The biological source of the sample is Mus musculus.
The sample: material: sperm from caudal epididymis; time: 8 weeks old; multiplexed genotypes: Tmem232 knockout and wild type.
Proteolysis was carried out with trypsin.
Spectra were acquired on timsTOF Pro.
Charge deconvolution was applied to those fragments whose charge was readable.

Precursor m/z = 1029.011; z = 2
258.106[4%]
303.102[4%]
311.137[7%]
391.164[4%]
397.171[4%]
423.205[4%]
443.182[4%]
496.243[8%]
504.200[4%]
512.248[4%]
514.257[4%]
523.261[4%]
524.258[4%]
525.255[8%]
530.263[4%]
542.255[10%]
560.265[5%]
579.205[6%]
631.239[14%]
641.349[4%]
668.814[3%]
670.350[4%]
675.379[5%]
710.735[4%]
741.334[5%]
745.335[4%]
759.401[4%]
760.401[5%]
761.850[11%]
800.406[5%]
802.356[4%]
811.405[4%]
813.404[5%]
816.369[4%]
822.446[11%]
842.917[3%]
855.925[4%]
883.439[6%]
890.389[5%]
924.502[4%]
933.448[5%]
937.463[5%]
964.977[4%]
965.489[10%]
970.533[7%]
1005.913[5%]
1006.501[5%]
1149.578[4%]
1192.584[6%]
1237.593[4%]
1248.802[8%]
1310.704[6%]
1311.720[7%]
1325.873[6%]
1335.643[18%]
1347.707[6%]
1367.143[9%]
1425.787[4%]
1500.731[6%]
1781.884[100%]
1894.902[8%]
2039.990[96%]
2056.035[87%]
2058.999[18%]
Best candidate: QFPSVYTSTSHFTQWIK
Match confidence: 90%
Mods: none
Molecular formula: C97H137N23O27
Calculated mass: 2056.0054 Da
Bond coverage: 5 of 16
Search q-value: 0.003
Protein's organism: Mus musculus
Neutral mass: 2056.007 Da
Order not fixed by the main ion series: S4-H11, T13-K17
Interpreted peaks:
b5-17 542.26
y5 675.38
y6 822.45
y14^2 842.92
y16^2 964.98
y15 1781.88